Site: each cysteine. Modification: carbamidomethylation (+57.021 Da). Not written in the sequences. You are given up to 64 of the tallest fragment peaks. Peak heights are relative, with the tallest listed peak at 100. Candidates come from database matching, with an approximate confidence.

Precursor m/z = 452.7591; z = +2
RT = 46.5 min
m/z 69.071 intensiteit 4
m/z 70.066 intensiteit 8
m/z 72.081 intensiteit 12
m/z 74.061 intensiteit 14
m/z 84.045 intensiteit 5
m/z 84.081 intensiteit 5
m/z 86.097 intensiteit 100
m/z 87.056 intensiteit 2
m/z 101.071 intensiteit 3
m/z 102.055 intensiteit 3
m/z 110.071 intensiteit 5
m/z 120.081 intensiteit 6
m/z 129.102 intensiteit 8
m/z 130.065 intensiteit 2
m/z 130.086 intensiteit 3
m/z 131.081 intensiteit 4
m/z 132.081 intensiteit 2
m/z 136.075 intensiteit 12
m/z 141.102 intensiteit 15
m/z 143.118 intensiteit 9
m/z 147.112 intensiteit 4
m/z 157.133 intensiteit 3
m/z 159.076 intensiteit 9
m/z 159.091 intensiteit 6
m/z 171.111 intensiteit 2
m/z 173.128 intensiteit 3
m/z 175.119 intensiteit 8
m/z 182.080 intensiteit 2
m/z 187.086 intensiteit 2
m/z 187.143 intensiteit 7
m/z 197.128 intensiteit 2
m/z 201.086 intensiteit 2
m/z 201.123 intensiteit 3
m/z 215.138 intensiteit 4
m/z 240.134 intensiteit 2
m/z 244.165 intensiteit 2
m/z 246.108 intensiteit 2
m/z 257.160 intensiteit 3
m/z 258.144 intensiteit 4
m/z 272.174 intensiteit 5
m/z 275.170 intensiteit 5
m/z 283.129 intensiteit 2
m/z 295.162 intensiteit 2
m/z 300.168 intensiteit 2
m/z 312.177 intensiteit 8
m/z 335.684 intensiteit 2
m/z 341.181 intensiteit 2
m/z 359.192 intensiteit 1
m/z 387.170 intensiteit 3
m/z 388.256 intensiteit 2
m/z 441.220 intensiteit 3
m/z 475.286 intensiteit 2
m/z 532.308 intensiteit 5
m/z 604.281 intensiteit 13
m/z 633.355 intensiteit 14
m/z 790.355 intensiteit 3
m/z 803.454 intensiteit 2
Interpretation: TGITGSLQK
ID confidence: 0.99
Explained intensity: 62%; Bonds covered: 8 of 8; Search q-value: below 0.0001; Source protein: Complement C3a.1 precursor (c3a.1, A0A8M1P7C1); Protein positions: 280-288; Order not shown by the fragments: none
Assigned peaks: a1+ 74.061 | immonium Q-NH3 84.045 | immonium K-NH3 84.081 | immonium L/I 86.097 | immonium Q 101.071 | y1-H2O+ 129.102 | y1-NH3+ 130.086 | a2+ 131.081 | int GI-CO 143.118 | y1+ 147.112 | b2+ 159.076 | int GI 171.111 | int SL-CO 173.128 | int IT-CO 187.143 | int IT-H2O 197.128 | int SL 201.123 | int IT 215.138 | a3+ 244.165 | int TGS 246.108 | y2-H2O+ 257.160 | y2-NH3+ 258.144 | y2+ 275.170 | int ITGS 359.192 | y3+ 388.256 | y4+ 475.286 | y5+ 532.308 | y6+ 633.355 | y8+ 803.454

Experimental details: The specimen is from Danio rerio. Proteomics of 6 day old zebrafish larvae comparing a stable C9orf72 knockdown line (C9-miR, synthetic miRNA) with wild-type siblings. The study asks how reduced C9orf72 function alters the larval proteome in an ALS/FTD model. Conditions of this sample: material: whole larvae; time: 6 days post fertilization. Peptides were generated by digestion with trypsin. Mass spectrometer used: Q Exactive.